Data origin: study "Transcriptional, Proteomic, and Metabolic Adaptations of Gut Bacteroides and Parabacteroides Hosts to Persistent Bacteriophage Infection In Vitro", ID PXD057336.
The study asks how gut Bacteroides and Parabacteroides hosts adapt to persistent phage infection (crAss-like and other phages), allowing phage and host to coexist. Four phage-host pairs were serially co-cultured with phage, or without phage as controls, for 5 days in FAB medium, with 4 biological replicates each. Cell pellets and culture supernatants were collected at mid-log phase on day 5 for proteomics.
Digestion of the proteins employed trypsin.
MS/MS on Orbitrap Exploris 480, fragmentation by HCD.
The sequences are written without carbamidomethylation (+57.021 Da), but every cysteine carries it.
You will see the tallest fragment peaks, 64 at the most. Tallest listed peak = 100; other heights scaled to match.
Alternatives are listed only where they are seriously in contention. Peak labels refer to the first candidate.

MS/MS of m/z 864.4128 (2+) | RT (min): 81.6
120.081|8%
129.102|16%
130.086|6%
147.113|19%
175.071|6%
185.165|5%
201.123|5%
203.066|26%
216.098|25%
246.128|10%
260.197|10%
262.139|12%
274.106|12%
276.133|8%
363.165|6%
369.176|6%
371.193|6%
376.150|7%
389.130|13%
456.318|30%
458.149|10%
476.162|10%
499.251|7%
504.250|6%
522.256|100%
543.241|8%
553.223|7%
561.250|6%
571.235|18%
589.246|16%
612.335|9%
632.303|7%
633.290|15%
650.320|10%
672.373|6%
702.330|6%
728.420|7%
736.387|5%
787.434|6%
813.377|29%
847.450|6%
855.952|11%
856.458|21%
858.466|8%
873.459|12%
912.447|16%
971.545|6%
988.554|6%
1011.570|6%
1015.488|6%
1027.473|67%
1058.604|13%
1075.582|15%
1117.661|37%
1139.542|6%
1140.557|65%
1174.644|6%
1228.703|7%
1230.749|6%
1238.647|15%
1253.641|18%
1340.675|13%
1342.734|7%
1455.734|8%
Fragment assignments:
147.113  y1
262.139  y2
522.256  y4
650.320  y5
813.377  y6
912.447  y7
1027.473  y8
1140.557  y9
1253.641  y10
1340.675  y11
203.066  b2
274.106  b3
129.102  y1-H2O
130.086  y1-NH3
504.250  y4-H2O
632.303  y5-H2O
633.290  y5-NH3
458.149  b5-NH3
571.235  b6-NH3
175.071  a2
201.123  int. SL
376.150  int. PYD
ID: SDANSLIDVYQPYDK
Confidence in the match: 0.99
PTMs: none | Monoisotopic mass: 1726.8050 Da | Bond coverage: 12 of 14 | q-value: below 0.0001 | Neutral mass: 1726.811 Da | Residues whose order the peaks leave open: S1-D2, P12-Y13
Probable second peptide in the scan: AGIEQLPLKDSFVAIK, 2+, precursor 864.99. Ions: y2 260.197, b4 371.193, b5 499.251, b6 612.335, y10 1117.661, y11 1230.749